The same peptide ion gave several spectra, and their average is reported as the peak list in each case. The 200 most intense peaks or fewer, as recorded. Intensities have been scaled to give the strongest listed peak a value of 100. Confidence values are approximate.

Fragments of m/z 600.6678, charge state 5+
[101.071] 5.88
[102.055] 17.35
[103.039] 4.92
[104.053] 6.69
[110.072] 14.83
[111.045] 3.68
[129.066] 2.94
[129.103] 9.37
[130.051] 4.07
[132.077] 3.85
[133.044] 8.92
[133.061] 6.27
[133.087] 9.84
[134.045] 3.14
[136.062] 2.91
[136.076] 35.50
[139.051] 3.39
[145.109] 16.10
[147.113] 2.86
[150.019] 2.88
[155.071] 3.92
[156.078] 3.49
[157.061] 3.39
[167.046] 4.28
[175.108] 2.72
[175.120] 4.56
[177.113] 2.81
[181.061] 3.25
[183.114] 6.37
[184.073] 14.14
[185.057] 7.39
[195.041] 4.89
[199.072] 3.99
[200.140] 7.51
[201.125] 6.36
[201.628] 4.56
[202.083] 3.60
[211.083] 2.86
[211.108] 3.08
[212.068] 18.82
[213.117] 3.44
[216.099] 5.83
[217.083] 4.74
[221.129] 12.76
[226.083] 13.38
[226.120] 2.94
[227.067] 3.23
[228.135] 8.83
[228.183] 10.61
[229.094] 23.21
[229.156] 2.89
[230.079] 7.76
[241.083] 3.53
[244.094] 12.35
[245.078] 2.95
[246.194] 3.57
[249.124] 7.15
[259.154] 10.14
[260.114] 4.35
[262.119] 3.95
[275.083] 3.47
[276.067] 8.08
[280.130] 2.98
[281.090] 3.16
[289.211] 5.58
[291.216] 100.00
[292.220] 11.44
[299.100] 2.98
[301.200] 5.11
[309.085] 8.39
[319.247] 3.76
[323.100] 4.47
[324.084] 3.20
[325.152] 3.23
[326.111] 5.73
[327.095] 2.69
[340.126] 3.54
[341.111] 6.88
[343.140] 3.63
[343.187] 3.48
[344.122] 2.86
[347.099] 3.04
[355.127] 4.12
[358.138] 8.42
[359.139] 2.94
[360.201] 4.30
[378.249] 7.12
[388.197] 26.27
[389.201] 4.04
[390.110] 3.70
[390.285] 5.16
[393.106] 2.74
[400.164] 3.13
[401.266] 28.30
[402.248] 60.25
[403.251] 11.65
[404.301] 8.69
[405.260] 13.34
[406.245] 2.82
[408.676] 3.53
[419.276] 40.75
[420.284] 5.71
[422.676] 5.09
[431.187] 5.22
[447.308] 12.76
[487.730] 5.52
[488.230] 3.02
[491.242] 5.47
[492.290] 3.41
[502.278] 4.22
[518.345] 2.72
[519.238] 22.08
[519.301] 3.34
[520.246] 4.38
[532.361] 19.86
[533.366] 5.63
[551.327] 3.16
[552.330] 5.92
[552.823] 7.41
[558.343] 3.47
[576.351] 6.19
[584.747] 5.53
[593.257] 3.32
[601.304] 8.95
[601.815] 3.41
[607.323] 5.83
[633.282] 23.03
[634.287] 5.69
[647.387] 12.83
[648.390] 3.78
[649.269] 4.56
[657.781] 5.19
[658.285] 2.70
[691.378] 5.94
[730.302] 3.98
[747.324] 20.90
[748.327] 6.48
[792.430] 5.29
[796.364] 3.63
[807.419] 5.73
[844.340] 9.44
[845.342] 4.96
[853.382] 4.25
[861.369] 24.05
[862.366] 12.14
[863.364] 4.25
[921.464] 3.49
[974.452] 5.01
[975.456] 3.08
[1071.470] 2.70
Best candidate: (itraq4)-NEMNNNLNNEFNNNEENC(cam)DIQK(itraq4) (confident, 99%)
Elemental formula: C114[13C]6H187N37[15N]2O47S2; Monoisotopic mass: 2998.3025 Da
Annotated peaks: immonium Q at 101.071 | immonium E at 102.055 | immonium M at 104.053 | immonium C(cam) at 133.044 | cleaved tag at 145.109 | internal NL-CO at 200.140 | internal NE-CO at 216.099 | internal NE-H2O at 226.083 | internal NL at 228.135 | internal NN at 229.094 | internal NE at 244.094 | b1 at 259.154 | internal FN at 262.119 | internal NC(cam) at 275.083 | internal C(cam)D at 276.067 | y1 at 291.216 | y1 13C at 292.220 | internal NNE-H2O at 340.126 | internal NNN at 343.140 | internal NNE at 358.138 | internal NNE 13C at 359.139 | a2 at 360.201 | b2 at 388.197 | b2 13C at 389.201 | internal NC(cam)D at 390.110 | y2-H2O at 401.266 | y2-NH3 at 402.248 | y2-NH3 13C at 403.251 | y2 at 419.276 | y2 13C at 420.284 | a3 at 491.242 | b3 at 519.238 | b3 13C at 520.246 | y3 at 532.361 | y3 13C at 533.366 | b4 at 633.282 | b4 13C at 634.287 | y4 at 647.387 | y4 13C at 648.390 | b5-NH3 at 730.302 | b5 at 747.324 | b5 13C at 748.327 | y5 at 807.419 | b6-NH3 at 844.340 | b6-NH3 13C at 845.342 | b6 at 861.369 | b6 13C at 862.366 | b6 13C2 at 863.364 | y6 at 921.464 | b7 at 974.452 | b7 13C at 975.456 | b8-NH3 at 1071.470

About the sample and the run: The sample was taken from Plasmodium falciparum. The fragmentation method was HCD.